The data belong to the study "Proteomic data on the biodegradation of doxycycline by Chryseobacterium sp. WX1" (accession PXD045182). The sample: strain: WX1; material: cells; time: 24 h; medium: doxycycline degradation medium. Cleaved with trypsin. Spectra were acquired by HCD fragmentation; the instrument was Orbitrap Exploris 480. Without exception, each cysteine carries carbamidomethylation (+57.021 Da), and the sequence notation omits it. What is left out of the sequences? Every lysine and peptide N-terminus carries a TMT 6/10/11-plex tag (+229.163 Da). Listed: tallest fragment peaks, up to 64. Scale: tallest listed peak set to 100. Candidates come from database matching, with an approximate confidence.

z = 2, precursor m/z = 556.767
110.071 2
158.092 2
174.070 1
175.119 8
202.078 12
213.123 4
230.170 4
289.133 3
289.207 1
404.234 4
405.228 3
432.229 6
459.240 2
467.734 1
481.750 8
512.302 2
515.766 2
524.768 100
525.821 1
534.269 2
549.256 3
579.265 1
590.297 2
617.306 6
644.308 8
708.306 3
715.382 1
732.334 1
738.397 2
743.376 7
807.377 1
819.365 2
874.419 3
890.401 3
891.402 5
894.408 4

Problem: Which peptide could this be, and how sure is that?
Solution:
1) SDM(+15.99)EVMR (confidence 99%)

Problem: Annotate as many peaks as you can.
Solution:
175.12	y1
405.23	y3
534.27	y4
432.23	b2
579.27	b3
708.31	b4
807.38	b5
158.09	y1-NH3
289.13	y2-NH3
617.31	y5-CH4SO
732.33	y6-CH4SO
644.31	b4-CH4SO
743.38	b5-CH4SO
874.42	b6-CH4SO
289.21	a1
404.23	a2
524.77	p-CH4SO++
230.17	intact tag

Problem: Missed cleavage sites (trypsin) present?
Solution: Count: 0.

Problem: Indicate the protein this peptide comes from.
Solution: Glutamate dehydrogenase (EG352_15625, A0A1Z3W798, Chryseobacterium indologenes), residues 142 to 148 (other genes whose proteins hold it: 3).

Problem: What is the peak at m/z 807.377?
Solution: The ion b5 accounts for m/z 807.377: the first 5 residues (SDMEV), charge 1+.